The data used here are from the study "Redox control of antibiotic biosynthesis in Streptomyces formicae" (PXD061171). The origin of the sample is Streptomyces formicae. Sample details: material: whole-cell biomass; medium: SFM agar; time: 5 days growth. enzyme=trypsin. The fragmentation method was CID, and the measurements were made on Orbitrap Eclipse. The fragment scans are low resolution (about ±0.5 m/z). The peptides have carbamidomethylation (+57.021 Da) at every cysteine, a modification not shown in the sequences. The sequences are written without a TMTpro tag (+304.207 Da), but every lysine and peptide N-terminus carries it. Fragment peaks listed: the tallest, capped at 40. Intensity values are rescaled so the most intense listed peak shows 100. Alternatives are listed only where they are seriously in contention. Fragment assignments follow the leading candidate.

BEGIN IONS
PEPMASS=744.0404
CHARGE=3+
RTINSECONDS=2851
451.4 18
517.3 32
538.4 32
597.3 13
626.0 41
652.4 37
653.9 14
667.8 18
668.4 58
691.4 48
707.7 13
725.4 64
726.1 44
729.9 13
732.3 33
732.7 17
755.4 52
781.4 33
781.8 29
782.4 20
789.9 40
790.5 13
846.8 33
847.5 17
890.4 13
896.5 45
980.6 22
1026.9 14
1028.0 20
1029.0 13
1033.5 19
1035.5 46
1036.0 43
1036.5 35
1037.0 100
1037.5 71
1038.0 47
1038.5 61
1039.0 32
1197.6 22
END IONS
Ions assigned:
| m/z | ion |
|---|---|
| 451.4 | y1 +K |
| 538.4 | y2 +S |
| 652.4 | y3 +N |
| 781.4 | y4 +E |
| 896.5 | y5 +D |
| 1033.5 | y6 +H |
| 517.3 | y6^2 |
| 597.3 | y7^2 +C |
| 626.0 | y8^2 +G |
| 781.8 | y11^2 +SPQ |
| 755.4 | b4 |
| 980.6 | b6 +PQ |
| 1037.5 | b7 +G |
| 1197.6 | b8 +C |
| 667.8 | b9^2 +H |
| 725.4 | b10^2 +D |
| 789.9 | b11^2 +E |
| 846.8 | b12^2 +N |
| 890.4 | b13^2 +S |
Best candidate: SYISPQGCHDENSK - 0.99
Monoisotopic mass: 2229.0981 Da; Precursor error: +0.6 ppm; Intensity explained: 47%; Backbone bonds with an ion: 10 of 13; Protein match: ABC transporter (Iron.B12.siderophore.hemin), periplasmic substrate-binding component (KY5_0613c, A0A291Q1L7); Protein positions: 166-179; Neutral mass: 2229.099 Da; Residues whose order the peaks leave open: S1-I3, P5-Q6